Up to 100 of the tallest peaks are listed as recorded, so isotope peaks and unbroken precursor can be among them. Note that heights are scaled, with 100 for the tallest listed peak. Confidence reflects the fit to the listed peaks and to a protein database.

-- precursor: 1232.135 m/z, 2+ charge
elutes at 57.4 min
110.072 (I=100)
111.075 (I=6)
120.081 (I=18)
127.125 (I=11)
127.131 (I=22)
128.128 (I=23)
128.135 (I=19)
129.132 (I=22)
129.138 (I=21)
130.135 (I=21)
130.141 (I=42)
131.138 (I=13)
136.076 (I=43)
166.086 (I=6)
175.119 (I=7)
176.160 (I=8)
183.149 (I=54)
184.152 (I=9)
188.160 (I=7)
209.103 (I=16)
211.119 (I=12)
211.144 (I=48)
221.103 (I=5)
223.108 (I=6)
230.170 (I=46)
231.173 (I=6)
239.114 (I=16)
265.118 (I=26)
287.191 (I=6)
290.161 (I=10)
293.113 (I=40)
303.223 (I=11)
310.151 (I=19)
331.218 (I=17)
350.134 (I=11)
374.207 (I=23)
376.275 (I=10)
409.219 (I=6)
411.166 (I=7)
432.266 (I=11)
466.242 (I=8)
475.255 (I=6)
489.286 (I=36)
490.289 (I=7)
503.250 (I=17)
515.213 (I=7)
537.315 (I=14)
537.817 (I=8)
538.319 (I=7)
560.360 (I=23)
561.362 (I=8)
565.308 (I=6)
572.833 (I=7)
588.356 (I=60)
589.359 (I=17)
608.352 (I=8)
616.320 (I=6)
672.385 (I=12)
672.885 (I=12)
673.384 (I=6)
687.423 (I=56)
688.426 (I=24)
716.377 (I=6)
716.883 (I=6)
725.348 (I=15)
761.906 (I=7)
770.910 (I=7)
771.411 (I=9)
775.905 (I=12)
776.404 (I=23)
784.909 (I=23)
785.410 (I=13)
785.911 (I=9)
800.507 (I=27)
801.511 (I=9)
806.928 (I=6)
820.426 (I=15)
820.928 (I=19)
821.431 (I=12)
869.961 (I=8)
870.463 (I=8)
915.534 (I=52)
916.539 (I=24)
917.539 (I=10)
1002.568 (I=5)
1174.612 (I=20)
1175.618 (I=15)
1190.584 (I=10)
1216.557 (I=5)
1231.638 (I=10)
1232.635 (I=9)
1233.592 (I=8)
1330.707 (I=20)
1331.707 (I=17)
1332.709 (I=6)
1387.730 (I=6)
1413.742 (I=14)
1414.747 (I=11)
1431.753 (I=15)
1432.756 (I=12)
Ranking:
  (tmt)-TTGVVLDSGDGVTHAVPIYEGF	very strong, 99%
Modifications: a TMT 6/10/11-plex tag on the N-terminus; Share of listed intensity explained: 84%; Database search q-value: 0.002; Order not fixed by the main ion series: G9-D10, G11-V12, P17-I18, Y19-E20
Matched peaks: 110.07 imm. H, 111.08 imm. H 13C, 120.08 imm. F, 127.13 reporter ion, 127.13 reporter ion, 128.13 reporter ion, 128.14 reporter ion, 129.13 reporter ion, 129.14 reporter ion, 130.14 reporter ion, 130.14 reporter ion, 131.14 reporter ion, 136.08 imm. Y, 166.09 y1, 183.15 int. PI-CO, 184.15 int. PI-CO 13C, 209.10 int. HA, 211.12 int. TH-CO, 211.14 int. PI, 221.10 int. TH-H2O, 223.11 y2, 230.17 tag ion, 231.17 tag ion 13C, 239.11 int. TH, 265.12 int. YE-CO, 293.11 int. YE, 303.22 a1, 310.15 int. THA, 331.22 b1, 350.13 int. YEG, 374.21 int. PIY, 409.22 int. VTHA, 432.27 b2, 489.29 b3, 490.29 b3 13C, 503.25 int. PIYE, 515.21 y4, 560.36 a4, 561.36 a4 13C, 588.36 b4, 589.36 b4 13C, 687.42 b5, 688.43 b5 13C, 725.35 y6, 775.91 b14-H2O++, 784.91 b14++, 785.41 b14++ 13C, 785.91 b14++ 13C2, 800.51 b6, 801.51 b6 13C, 820.43 b15++, 820.93 b15++ 13C, 821.43 b15++ 13C2, 869.96 b16++, 870.46 b16++ 13C, 915.53 b7, 916.54 b7 13C, 917.54 b7 13C2, 1002.57 b8, 1174.61 b10, 1175.62 b10 13C, 1330.71 b12, 1331.71 b12 13C, 1332.71 b12 13C2, 1413.74 b13-H2O, 1414.75 b13-H2O 13C, 1431.75 b13, 1432.76 b13 13C

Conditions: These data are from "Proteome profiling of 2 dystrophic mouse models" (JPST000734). The sample was obtained from Mus musculus. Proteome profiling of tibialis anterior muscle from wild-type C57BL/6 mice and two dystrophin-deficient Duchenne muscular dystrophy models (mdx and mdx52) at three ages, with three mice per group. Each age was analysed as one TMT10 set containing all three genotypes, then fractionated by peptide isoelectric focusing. Conditions of this sample: strain: C57BL/6 background; material: tibialis anterior muscle; health: mixed: healthy and Duchenne muscular dystrophy models; time: 16 weeks of age; multiplexed genotypes: wild type, mdx, mdx52 (3 mice each); fraction: IEF fraction 11. Proteolysis: trypsin. Fragment spectra were generated by HCD and measured on Q Exactive.